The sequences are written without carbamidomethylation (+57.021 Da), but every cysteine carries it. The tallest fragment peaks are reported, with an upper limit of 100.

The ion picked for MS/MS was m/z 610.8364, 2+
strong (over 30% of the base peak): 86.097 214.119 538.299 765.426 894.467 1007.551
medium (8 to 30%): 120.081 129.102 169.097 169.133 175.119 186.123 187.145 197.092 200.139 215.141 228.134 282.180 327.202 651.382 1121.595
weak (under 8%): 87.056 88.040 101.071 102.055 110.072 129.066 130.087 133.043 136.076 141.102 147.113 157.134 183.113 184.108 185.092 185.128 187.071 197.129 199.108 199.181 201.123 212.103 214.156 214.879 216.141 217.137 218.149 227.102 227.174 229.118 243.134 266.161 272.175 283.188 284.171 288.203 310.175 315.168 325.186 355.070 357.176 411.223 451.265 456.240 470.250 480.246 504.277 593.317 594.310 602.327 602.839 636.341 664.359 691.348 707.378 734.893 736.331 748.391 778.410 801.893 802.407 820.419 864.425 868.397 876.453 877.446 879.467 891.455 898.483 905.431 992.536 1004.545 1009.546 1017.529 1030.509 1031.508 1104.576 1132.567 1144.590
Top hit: VNIENISYLR
Match probability: 0.99
Mods: none | Chemical formula: C54H89N15O17 | Calculated monoisotopic mass: 1219.6561 Da | Error: +1.8 ppm | Backbone bonds with an ion: 9 of 9 | Source protein: Paramyosin (100114679, A0A7M7H8N9) | Location: 224-233 | Residues the ladder does not order: none
Annotation: {"y1": 175.119, "y2": 288.203, "y3": 451.265, "y4": 538.299, "y5": 651.382, "y6": 765.426, "y7": 894.467, "y8": 1007.551, "y8^2": 504.277, "y9": 1121.595, "b2": 214.119, "b3": 327.202, "b4": 456.240, "y7-H2O": 876.453, "y7-NH3": 877.446, "y9-NH3": 1104.576, "b2-NH3": 197.092, "b3-NH3": 310.175, "a2": 186.123, "p-NH3^2": 602.327, "int IS-H2O": 183.113, "int NI-CO": 200.139, "int IS": 201.123, "int IE-CO": 215.141, "int NI": 228.134, "int IE": 243.134, "int NIS": 315.168, "int NIE": 357.176, "immonium L/I": 86.097, "immonium N": 87.056, "immonium E": 102.055, "immonium Y": 136.076}

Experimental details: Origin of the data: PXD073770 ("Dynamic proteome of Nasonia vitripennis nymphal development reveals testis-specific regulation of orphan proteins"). The sample derives from Nasonia vitripennis. Enzyme used for proteolysis: trypsin. The peptides were measured on Q Exactive HF.